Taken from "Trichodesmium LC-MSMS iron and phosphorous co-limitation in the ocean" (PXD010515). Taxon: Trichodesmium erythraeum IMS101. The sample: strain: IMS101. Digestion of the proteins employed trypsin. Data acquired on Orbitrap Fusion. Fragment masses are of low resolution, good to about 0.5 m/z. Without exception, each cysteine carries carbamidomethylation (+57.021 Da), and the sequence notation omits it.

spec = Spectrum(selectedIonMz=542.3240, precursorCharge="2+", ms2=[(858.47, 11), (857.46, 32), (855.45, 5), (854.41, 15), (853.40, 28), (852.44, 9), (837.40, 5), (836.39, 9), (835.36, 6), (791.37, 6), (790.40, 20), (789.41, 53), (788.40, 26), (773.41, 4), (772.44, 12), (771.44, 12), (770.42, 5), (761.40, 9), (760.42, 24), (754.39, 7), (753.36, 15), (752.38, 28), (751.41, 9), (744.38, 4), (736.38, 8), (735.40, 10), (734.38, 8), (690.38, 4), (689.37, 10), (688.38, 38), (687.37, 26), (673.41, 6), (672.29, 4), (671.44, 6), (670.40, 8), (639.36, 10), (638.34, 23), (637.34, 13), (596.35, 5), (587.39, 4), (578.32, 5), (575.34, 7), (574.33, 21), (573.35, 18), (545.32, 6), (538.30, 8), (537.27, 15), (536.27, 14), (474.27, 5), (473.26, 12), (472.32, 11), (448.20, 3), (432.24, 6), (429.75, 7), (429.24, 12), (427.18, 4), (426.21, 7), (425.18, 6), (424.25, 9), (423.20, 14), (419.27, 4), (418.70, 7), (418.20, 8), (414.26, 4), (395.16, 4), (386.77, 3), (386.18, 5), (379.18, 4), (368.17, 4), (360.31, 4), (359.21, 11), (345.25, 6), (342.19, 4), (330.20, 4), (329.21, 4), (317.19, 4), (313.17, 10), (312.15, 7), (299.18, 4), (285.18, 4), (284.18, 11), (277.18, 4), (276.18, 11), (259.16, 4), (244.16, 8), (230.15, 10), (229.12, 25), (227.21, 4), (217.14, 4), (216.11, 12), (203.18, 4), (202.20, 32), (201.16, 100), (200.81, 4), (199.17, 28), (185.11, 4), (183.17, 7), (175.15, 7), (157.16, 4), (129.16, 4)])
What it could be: {"IIPSQISTPK": "90%"}
Calculated monoisotopic mass: 1082.6336 Da
Share of listed intensity explained: 14%
Backbone bonds with an ion: 7 of 9
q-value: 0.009
Protein match: Sulfite reductase [ferredoxin] (Tery_3544, Q10YP3)
Order not shown by the fragments: P9-K10
Fragment matches:
m/z 199.17: a2
m/z 244.16: y2
m/z 345.25: y3
m/z 414.26: y4-H2O
m/z 429.24: y8++
m/z 432.24: y4
m/z 545.32: y5
m/z 673.41: y6
m/z 760.42: y7
m/z 761.40: y7 13C
m/z 857.46: y8
m/z 858.47: y8 13C